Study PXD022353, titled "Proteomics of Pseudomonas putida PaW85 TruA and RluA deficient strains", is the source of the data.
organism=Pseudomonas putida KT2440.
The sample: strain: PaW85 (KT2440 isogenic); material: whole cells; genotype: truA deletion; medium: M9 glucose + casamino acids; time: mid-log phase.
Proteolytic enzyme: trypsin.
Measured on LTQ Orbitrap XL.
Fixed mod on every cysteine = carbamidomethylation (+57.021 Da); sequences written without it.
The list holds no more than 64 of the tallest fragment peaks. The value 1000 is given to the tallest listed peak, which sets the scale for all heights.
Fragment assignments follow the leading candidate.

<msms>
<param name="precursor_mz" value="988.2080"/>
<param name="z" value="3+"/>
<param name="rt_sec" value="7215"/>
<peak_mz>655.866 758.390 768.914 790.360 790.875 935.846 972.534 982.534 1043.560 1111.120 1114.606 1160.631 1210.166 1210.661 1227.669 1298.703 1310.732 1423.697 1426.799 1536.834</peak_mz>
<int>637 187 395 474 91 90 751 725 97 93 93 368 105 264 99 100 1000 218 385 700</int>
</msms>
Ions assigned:
  972.534 y(9)
  1043.560 y(10) +A
  1114.606 y(11) +A
  1310.732 y(13) +PV
  655.866 y(13)++
  1536.834 y(15) +PE
  768.914 y(15)++
  982.534 y(19)++
  1111.120 y(21)++ +EK
  1160.631 y(22)++ +V
  1210.166 y(23)++ +V
  1227.669 b(12)
  1298.703 b(13) +A
  1426.799 b(14) +K
  758.390 y(7)-H2O
  1210.661 y(23)++ M+1
Candidates: {"SALNSAVVEKVEAKPEPVAAPVVEDASKK": 0.90}
Theoretical neutral mass: 2961.6023 Da | Backbone bonds with an ion: 11 of 28 | Protein: ATP-binding protein Uup (uup, Q88L06) | Observed mass: 2961.602 Da | Order taken from the database: S1-A6, E9-K10, V11-E12, P15-E16, P17-V18, P21-K29